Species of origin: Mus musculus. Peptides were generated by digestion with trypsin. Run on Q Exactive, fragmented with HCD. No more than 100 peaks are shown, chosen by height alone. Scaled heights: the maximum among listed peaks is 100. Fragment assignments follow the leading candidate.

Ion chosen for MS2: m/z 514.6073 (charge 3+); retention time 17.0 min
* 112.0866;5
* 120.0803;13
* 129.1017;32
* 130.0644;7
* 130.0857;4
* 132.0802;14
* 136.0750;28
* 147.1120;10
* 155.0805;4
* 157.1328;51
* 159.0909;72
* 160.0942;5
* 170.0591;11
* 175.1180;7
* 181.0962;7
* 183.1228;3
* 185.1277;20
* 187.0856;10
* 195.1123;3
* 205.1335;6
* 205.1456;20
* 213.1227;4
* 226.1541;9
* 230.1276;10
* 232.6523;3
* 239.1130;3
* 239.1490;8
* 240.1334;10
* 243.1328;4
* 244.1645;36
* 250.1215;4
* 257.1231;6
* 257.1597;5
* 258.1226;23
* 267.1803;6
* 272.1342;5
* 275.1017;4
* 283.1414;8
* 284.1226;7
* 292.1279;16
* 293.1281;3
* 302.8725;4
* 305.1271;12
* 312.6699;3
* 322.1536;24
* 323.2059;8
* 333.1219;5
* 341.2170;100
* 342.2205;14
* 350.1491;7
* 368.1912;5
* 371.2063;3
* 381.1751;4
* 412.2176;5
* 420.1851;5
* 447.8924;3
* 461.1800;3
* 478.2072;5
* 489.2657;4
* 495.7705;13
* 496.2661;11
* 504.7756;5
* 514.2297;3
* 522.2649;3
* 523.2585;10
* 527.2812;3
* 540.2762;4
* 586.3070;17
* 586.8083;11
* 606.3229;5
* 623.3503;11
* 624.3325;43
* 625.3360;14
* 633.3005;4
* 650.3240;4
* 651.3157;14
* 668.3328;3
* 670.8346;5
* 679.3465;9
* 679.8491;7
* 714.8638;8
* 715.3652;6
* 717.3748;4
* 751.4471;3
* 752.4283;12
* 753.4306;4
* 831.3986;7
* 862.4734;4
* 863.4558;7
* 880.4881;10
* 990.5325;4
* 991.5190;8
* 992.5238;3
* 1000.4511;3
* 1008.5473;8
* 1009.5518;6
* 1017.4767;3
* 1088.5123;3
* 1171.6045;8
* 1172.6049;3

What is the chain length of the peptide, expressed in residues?
It has 13 residues.

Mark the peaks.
[(341.2170, "y3"), (159.0909, "imm. W"), (624.3325, "y6"), (244.1645, "y2"), (129.1017, "y1-H2O"), (342.2205, "y3 isotope"), (625.3360, "y6 isotope"), (120.0803, "imm. F"), (752.4283, "y7"), (496.2661, "y9-NH3^2"), (880.4881, "y8"), (147.1120, "y1"), (226.1541, "y2-H2O"), (1008.5473, "y9"), (991.5190, "y9-NH3"), (323.2059, "y3-H2O"), (714.8638, "y12^2"), (284.1226, "PGQ[+0.9840] internal"), (863.4558, "y8-NH3"), (1009.5518, "y9 isotope"), (715.3652, "y12^2 isotope"), (412.2176, "KPGQ[+0.9840] internal"), (160.0942, "imm. W isotope"), (504.7756, "y9^2"), (753.4306, "y7 isotope"), (130.0857, "y1-NH3"), (381.1751, "PGQ[+0.9840]P internal"), (312.6699, "y6^2"), (527.2812, "y5"), (992.5238, "y9-NH3 isotope")]

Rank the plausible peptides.
LSWFQQKPGQ[+0.9840]PPK
Match probability: 95%

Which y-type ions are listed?
y1, y2, y3, y5, y6, y7, y8, y9 and y12.